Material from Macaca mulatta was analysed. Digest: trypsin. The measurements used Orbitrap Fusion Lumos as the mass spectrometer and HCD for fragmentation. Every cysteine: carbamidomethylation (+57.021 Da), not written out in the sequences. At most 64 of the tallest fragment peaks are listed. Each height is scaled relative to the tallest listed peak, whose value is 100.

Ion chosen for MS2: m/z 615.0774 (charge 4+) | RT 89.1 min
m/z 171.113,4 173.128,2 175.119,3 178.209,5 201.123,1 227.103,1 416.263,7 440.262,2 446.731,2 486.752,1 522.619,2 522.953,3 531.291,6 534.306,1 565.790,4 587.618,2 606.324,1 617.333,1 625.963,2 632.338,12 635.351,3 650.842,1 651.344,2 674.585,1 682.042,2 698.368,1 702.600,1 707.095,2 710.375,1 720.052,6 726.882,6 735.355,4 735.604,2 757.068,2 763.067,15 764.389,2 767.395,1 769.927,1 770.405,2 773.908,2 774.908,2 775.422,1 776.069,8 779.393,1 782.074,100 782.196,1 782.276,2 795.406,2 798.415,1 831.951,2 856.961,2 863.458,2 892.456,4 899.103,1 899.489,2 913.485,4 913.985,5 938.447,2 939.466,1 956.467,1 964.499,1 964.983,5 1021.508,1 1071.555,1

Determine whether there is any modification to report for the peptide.
No modification to report.

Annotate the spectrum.
- 171.113: b2
- 175.119: y1
- 227.103: internal-EP
- 416.263: y3
- 446.731: y7^2
- 522.619: b13^3
- 522.953: b13^3 isotope
- 531.291: y4
- 632.338: y5
- 682.042: y16^3
- 720.052: y17^3
- 763.067: y18^3
- 773.908: y12^2
- 774.908: b13-NH3^2
- 782.074: y19^3
- 795.406: y6
- 798.415: b7
- 831.951: b14^2
- 892.456: y7
- 913.485: b15^2
- 913.985: b15^2 isotope
- 964.499: y15-NH3^2
- 1021.508: y8

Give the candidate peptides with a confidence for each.
#1 IGENVRELQQRLEPYTDQLR (almost certain)

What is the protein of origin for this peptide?
Apolipoprotein A-IV (APOA4, F7FQN6), residues 124 to 143 (not unique: other genes encoding it, 1).